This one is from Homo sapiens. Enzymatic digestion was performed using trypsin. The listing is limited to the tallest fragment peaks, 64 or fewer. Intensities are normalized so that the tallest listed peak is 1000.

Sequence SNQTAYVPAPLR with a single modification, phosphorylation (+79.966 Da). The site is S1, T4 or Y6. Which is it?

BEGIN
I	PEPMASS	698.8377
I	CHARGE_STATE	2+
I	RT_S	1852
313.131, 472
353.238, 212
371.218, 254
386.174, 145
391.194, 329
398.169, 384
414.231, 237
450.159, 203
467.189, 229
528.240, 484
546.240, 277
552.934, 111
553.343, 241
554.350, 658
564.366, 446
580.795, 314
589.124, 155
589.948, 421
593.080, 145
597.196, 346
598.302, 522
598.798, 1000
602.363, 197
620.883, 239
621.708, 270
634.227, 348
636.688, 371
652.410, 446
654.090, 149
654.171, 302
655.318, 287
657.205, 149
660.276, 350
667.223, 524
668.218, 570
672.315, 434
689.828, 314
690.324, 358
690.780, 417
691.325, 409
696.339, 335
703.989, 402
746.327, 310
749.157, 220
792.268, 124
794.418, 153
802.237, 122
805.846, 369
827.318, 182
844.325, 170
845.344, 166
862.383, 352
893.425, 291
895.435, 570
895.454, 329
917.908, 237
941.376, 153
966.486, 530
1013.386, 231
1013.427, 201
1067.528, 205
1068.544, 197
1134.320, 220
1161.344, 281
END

The fragment evidence, y7 at 895.435 and y8 at 966.486, agrees with Y6 but not with T4. The fragment evidence, y10++ at 598.302, y7 at 895.435 and y8 at 966.486, agrees with Y6 but not with S1. Modified at Y6: SNQTAY[Phospho]VPAPLR.

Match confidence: 98%
What each peak is: 553.343 = y5, 652.410 = y6, 895.435 = y7, 966.486 = y8, 1067.528 = y9, 598.302 = y10++, 655.318 = y11++, 844.325 = b7, 941.376 = b8, 689.828 = p-H2O++, 690.324 = p-NH3++